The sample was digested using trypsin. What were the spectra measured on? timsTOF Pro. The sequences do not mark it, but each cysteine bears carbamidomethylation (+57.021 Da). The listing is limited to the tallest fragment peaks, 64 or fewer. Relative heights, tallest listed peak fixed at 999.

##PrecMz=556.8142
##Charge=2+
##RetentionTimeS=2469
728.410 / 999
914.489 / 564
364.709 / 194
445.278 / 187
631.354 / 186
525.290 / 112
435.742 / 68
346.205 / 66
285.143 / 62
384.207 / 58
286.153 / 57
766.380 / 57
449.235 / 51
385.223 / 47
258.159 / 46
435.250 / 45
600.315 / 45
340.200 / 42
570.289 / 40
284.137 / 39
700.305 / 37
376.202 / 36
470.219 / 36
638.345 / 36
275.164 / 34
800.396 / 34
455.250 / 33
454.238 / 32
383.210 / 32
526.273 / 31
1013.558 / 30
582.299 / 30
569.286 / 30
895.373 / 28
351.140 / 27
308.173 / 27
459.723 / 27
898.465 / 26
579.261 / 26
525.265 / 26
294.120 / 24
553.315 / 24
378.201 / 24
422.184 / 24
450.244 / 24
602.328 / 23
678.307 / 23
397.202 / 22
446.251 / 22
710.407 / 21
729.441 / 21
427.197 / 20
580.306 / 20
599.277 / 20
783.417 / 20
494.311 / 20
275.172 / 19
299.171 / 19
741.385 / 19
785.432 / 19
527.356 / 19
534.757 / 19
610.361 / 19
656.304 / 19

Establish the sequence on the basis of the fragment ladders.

Neutral precursor mass: 1111.614 Da, from m/z 556.8142 at charge 2+.

Here is the y series, read from the C-terminus and starting from water plus a proton (19.018):
y? 275.172: +256.154 = a gap consistent with K + Q
y? 346.205: +71.033 = A
y? 445.278: +99.073 = V
y? 631.354: +186.076 = W
y? 728.410: +97.056 = P
y? 914.489: +186.079 = W
y? 1013.558: +99.069 = V
Last y ion to MH+: 99.06 = V

The steps fix VVWPWVA[gap 256.154], where a mass stands for residues that they leave open.

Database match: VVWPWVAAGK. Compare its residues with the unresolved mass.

The gap of 256.154 is AGK, calculated 256.154.
Total: 1111.618 Da calculated, 1111.614 Da from the precursor.

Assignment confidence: 99%
What each peak is:
275.17: y3
346.21: y4
445.28: y5
631.35: y6
728.41: y7
364.71: y7++
914.49: y8
1013.56: y9
385.22: b3
449.24: y8-NH3++
258.16: internal VW-CO
284.14: internal WP
286.15: internal VW
299.17: internal VAAG
383.21: internal VWP
470.22: internal WPW
569.29: internal VWPW